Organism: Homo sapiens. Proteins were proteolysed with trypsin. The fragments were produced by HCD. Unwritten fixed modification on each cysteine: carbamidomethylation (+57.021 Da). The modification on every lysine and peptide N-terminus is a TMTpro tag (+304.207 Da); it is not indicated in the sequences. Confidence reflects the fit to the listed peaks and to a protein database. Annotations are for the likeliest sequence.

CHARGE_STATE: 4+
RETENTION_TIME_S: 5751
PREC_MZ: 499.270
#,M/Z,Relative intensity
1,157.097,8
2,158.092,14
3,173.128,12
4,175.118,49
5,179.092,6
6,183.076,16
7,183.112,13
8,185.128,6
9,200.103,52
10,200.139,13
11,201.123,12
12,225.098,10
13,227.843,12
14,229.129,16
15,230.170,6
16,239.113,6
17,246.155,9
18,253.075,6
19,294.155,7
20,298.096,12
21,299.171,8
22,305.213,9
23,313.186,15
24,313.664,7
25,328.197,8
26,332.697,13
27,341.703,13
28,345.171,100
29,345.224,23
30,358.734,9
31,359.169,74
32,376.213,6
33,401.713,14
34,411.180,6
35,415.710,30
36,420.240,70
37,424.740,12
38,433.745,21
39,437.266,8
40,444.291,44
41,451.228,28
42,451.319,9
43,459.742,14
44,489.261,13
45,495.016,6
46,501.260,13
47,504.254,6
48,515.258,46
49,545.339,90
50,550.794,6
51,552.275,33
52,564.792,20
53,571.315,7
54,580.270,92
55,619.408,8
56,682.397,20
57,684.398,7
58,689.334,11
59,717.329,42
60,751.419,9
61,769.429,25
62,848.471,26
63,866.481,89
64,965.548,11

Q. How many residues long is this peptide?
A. The peptide has 15 residues.

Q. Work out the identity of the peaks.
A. y(1)-NH3 at 158.092, int TV-CO at 173.128, y(1) at 175.118, int TV-H2O at 183.112, int LA at 185.128, int AQ at 200.103, int TV at 201.123, int SH at 225.098, y(2)-NH3 at 229.129, int HT at 239.113, y(2) at 246.155, int CH at 298.096, int AQV at 299.171, cleaved tag at 305.213, int LAQ at 313.186, y(3)-NH3 at 328.197, y(6)-H2O^2+ at 332.697, y(6)^2+ at 341.703, y(3) at 345.224, b(3)^2+ at 359.169, y(7)-H2O^2+ at 376.213, int CHL at 411.180, b(4)^2+ at 415.710, b(1) at 420.240, y(8)-H2O^2+ at 424.740, y(8)^2+ at 433.745, y(4) at 444.291, b(5)^2+ at 451.228, parent-NH3^4+ at 495.016, b(6)^2+ at 515.258, y(5) at 545.339, a(2) at 552.275, b(7)^2+ at 564.792, b(2) at 580.270, y(6) at 682.397, a(3) at 689.334, b(3) at 717.329, y(7)-H2O at 751.419, y(7) at 769.429, y(8)-H2O at 848.471, y(8) at 866.481, y(9) at 965.548

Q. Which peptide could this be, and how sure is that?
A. DCHLAQVPSHTVVAR
Probability correct: 0.99
Competing matches: none found

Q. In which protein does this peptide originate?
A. Serotransferrin (TF, P02787), residues 259 to 273.

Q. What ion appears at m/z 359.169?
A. m/z 359.169 is labelled b(3)^2+, which refers to the first 3 residues (DCH), charge 2+.

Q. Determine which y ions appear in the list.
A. y1, y2, y3, y4, y5, y6, y7, y8 and y9.

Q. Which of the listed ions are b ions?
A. b1, b2, b3, b4, b5, b6 and b7.